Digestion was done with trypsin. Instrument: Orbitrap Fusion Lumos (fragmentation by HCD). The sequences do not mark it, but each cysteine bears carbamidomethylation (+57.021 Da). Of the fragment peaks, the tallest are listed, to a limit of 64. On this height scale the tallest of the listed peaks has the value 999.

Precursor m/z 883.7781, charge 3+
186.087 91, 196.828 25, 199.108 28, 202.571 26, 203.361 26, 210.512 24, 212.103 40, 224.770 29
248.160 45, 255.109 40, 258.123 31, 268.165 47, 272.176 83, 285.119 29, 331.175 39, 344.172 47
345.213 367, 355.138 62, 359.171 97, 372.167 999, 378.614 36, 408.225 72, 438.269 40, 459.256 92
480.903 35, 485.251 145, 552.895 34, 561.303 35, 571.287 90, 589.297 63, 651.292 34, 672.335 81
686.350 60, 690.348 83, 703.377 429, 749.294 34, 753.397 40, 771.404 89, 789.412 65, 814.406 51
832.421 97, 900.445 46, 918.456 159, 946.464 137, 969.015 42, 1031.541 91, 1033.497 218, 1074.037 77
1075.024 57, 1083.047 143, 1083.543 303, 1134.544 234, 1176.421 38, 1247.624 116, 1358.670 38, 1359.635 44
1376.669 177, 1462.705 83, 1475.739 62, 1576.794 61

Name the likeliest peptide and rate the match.
NAWIPGLGTYTVELTSNEPFNPTK (99%)

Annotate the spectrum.
b2 (186.087), internal PT (199.108), internal NP (212.103), y2 (248.160), internal AW (258.123), internal IPG (268.165), a3 (344.172), y3 (345.213), b3-NH3 (355.138), internal PFN (359.171), b3 (372.167), y4 (459.256), b4 (485.251), y5-NH3 (589.297), y6-NH3 (686.350), y6 (703.377), y7-H2O (814.406), y7 (832.421), y8 (946.464), y9 (1033.497), y20-H2O++ (1074.037), y20++ (1083.047), y20++ 13C (1083.543), y10 (1134.544), y11 (1247.624), y12-H2O (1358.670), y12-NH3 (1359.635), y12 (1376.669), y13 (1475.739), y14 (1576.794)

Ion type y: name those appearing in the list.
y2, y3, y4, y6, y7, y8, y9, y10, y11, y12, y13, y14 and y20.

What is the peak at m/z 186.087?
m/z 186.087 is assigned as b2, that is, the first 2 residues (NA), charge 1+.

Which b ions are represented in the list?
b2, b3 and b4.

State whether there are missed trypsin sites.
No.